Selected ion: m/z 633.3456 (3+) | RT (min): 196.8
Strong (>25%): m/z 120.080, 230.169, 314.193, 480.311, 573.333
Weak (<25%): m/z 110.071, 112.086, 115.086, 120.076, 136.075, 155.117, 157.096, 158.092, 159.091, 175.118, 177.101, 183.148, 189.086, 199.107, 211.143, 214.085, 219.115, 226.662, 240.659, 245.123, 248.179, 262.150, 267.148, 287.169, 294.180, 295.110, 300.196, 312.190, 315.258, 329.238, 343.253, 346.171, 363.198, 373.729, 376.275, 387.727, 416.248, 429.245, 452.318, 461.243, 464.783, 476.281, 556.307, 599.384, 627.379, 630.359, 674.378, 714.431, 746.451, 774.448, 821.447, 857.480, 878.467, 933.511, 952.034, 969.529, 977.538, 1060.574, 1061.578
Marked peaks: 175.12 [y1], 262.15 [y2], 363.20 [y3], 476.28 [y4], 573.33 [y5], 287.17 [y5++], 674.38 [y6], 821.45 [y7], 878.47 [y8], 977.54 [y9], 343.25 [b1], 480.31 [b2], 240.66 [b2++], 627.38 [b3], 314.19 [b3++], 774.45 [b4], 387.73 [b4++], 461.24 [b5++], 158.09 [y1-NH3], 245.12 [y2-NH3], 346.17 [y3-NH3], 556.31 [y5-NH3], 1060.57 [y10-CH4SO], 857.48 [b5-CH4SO], 315.26 [a1], 452.32 [a2], 599.38 [a3], 746.45 [a4], 157.10 [VG internal], 183.15 [PL-CO internal], 189.09 [TS internal], 199.11 [TP internal], 211.14 [PL internal], 294.18 [TPL-H2O internal], 295.11 [FM(+15.99) internal], 312.19 [TPL internal], 110.07 [imm(H)], 112.09 [imm(R-NH3)], 120.08 [imm(F)], 230.17 [tag ion]
Proposed peptide: (+229.16)-LHFFM(+15.99)VGFTPLTSR 99%
PTMs: a TMT 6/10/11-plex tag on the N-terminus and oxidation on M5; Calculated mass: 1897.0123 Da; Mass error: +1.4 ppm; Source protein: Tubulin beta-1/beta-2 chain (TUBB1, P04690); Protein positions: 263-276; Precursor neutral mass: 1897.015 Da

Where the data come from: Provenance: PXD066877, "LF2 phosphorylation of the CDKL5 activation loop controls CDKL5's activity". Source species: Chlamydomonas reinhardtii. Conditions of this sample: method: TMT 6-plex, Q Exactive Plus. The protease here was trypsin. Frag. method: HCD.